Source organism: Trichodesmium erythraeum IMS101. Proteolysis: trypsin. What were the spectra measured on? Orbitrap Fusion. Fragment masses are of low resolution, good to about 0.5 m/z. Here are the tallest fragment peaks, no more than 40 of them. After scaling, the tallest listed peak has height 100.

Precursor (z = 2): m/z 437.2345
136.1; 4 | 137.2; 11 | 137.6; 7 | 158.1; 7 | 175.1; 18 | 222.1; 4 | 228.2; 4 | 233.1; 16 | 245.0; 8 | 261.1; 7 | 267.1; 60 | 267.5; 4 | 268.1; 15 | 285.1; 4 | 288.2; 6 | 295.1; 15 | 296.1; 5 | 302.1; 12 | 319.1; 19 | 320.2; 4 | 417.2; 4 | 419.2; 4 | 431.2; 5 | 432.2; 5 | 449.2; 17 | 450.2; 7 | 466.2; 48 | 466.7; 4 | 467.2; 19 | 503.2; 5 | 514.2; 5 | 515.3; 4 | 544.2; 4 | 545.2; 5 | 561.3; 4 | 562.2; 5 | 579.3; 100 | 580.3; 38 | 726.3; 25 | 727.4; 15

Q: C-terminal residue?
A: It is arginine (R).

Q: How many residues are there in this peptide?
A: 7 amino acid residues.

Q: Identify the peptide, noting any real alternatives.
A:
  FFLFGSR: 0.99

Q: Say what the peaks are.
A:
175.1	y1
319.1	y3
466.2	y4
579.3	y5
726.3	y6
295.1	b2
158.1	y1-NH3
245.0	y2-NH3
302.1	y3-NH3
449.2	y4-NH3
561.3	y5-H2O
562.2	y5-NH3
267.1	a2
580.3	y5 iso1
727.4	y6 iso1